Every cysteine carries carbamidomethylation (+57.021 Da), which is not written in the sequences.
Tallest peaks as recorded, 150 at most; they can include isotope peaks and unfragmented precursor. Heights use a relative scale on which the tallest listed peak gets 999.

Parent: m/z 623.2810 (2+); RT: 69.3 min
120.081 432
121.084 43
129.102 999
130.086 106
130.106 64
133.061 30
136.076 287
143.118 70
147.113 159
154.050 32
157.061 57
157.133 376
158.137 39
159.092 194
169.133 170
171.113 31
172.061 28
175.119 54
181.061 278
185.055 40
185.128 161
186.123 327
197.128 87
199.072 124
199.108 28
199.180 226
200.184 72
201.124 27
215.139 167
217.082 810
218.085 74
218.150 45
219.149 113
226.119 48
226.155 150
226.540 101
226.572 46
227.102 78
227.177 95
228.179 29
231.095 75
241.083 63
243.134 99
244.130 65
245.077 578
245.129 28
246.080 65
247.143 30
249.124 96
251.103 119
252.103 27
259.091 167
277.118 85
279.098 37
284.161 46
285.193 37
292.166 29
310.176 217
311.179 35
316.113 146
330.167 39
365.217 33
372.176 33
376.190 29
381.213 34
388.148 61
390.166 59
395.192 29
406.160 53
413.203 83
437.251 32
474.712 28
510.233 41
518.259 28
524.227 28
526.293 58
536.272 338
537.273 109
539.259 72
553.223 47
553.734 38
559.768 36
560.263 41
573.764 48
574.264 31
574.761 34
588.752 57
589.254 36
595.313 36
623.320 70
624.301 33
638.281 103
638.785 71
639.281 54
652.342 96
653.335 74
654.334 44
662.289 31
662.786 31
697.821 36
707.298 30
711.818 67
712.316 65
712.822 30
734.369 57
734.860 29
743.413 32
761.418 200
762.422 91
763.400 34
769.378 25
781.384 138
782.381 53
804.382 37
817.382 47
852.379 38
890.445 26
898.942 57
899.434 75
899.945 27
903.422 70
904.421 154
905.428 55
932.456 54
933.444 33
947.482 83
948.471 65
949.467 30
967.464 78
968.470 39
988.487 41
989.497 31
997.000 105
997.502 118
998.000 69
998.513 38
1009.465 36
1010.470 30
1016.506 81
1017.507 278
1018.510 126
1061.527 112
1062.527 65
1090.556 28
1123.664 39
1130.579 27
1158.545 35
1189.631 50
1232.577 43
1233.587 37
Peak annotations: 136.076 = immonium Y | 159.092 = immonium W | 175.119 = y1 | 251.103 = a2 | 279.098 = b2 | 376.190 = y3 | 539.259 = y4 | 652.342 = y5 | 707.298 = b5 | 781.384 = y6 | 782.381 = y6 isotope | 967.464 = y7 | 968.470 = y7 isotope
Interpretation: DYWEIYNSR, toss-up
Neutral mass: 1244.547 Da

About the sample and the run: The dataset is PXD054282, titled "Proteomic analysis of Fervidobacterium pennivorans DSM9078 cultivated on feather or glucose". The sample was prepared from Fervidobacterium pennivorans DSM 9078. Recorded for this sample: strain: DSM 9078; genome: CP003260. For digestion, trypsin was used. MS instrument: Orbitrap Exploris 480.